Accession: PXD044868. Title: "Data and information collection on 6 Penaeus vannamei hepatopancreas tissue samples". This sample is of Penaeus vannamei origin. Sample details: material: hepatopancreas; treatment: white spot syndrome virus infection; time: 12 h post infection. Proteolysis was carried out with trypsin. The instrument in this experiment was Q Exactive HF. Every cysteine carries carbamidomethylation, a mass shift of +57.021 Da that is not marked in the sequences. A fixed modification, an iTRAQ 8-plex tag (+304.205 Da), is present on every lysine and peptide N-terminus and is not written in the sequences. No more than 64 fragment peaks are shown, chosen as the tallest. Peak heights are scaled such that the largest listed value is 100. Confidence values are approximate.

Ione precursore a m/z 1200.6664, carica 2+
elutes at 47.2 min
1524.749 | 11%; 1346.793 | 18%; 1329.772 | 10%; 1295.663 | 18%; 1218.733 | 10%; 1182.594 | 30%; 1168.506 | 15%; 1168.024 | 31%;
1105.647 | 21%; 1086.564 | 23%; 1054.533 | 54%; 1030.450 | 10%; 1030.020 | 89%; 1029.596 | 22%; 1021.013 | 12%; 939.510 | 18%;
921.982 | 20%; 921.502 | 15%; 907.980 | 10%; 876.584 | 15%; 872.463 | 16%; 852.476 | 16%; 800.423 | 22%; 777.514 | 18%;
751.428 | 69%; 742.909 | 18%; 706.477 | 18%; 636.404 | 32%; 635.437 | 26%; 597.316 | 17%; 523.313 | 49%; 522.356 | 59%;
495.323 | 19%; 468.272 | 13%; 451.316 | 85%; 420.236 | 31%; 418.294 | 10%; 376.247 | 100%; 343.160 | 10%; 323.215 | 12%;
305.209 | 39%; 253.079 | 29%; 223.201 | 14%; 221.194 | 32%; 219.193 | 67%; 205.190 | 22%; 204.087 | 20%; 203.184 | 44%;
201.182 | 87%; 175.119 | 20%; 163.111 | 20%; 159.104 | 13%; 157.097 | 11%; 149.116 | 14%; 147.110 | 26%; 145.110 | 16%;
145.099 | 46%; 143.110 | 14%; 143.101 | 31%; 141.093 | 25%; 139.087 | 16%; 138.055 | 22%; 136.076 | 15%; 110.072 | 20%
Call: AFLDTSN(deam)QIGGDVAAIAK
Confidence: 99%
Mods: deamidation on N7
Matched intensity: 41%
Cleavages seen: 15 of 17
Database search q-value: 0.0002
Protein: Adenylyl cyclase-associated protein (C7M84_004819, A0A3R7PMB6)
Protein positions: 110-127
Organism: Penaeus vannamei
Measured neutral mass: 2399.318 Da
Fragment ions:
1524.749 | 11% = b12; 1346.793 | 18% = y11; 1329.772 | 10% = y11-NH3; 1295.663 | 18% = b9; 1218.733 | 10% = y10; 1182.594 | 30% = b8; 1168.506 | 15% = ?; 1168.024 | 31% = ?;
1105.647 | 21% = y9; 1086.564 | 23% = ?; 1054.533 | 54% = b7; 1030.450 | 10% = ?; 1030.020 | 89% = ?; 1029.596 | 22% = ?; 1021.013 | 12% = ?; 939.510 | 18% = b6;
921.982 | 20% = ?; 921.502 | 15% = b6-H2O; 907.980 | 10% = ?; 876.584 | 15% = y6; 872.463 | 16% = ?; 852.476 | 16% = b5; 800.423 | 22% = ?; 777.514 | 18% = y5;
751.428 | 69% = b4; 742.909 | 18% = ?; 706.477 | 18% = y4; 636.404 | 32% = b3; 635.437 | 26% = y3; 597.316 | 17% = ?; 523.313 | 49% = b2; 522.356 | 59% = y2;
495.323 | 19% = a2; 468.272 | 13% = ?; 451.316 | 85% = y1; 420.236 | 31% = ?; 418.294 | 10% = ?; 376.247 | 100% = b1; 343.160 | 10% = int. IGGD; 323.215 | 12% = ?;
305.209 | 39% = ?; 253.079 | 29% = ?; 223.201 | 14% = ?; 221.194 | 32% = ?; 219.193 | 67% = ?; 205.190 | 22% = ?; 204.087 | 20% = ?; 203.184 | 44% = ?;
201.182 | 87% = ?; 175.119 | 20% = ?; 163.111 | 20% = ?; 159.104 | 13% = ?; 157.097 | 11% = ?; 149.116 | 14% = ?; 147.110 | 26% = ?; 145.110 | 16% = ?;
145.099 | 46% = ?; 143.110 | 14% = ?; 143.101 | 31% = ?; 141.093 | 25% = ?; 139.087 | 16% = ?; 138.055 | 22% = ?; 136.076 | 15% = ?; 110.072 | 20% = ?